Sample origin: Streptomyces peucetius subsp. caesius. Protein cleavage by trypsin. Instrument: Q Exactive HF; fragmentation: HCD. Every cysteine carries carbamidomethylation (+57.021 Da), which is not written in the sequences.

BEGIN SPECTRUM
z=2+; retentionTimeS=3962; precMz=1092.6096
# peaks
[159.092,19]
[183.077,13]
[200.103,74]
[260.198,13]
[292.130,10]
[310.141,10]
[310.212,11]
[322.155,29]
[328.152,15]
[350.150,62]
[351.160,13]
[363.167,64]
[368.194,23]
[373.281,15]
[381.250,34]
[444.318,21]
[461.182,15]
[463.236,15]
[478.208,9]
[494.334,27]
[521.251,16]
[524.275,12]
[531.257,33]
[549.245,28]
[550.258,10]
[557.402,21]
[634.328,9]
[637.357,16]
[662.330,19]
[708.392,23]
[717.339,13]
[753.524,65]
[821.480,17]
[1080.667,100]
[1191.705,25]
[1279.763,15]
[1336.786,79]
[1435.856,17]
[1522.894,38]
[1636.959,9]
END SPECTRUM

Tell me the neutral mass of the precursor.
Evaluating 2 × (m/z − 1.00728) gives 2183.205 Da.

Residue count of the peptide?
Residues: 20.

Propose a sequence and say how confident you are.
AQYWLSVGAQPTEPVLAILK (high)

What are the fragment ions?
m/z 1080.667: y10
m/z 1336.786: y13
m/z 200.103: b2
m/z 753.524: y7
m/z 363.167: b3
m/z 350.150: int YW
m/z 1522.894: y15
m/z 381.250: int PVLA
m/z 322.155: int YW-CO
m/z 549.245: b4
m/z 494.334: int PVLAI
m/z 1191.705: y11-NH3
m/z 557.402: y5
m/z 444.318: y4
m/z 159.092: immonium W
m/z 662.330: b5
m/z 1435.856: y14
m/z 521.251: a4
m/z 637.357: int PTEPVL
m/z 328.152: int PTE
m/z 463.236: int YWL
m/z 373.281: y3
m/z 1279.763: y12
m/z 183.077: b2-NH3
m/z 260.198: y2
m/z 524.275: int PTEPV
m/z 310.212: int PVL
m/z 310.141: int PTE-H2O
m/z 292.130: int QY
m/z 478.208: int QYW

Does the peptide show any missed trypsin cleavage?
There are none.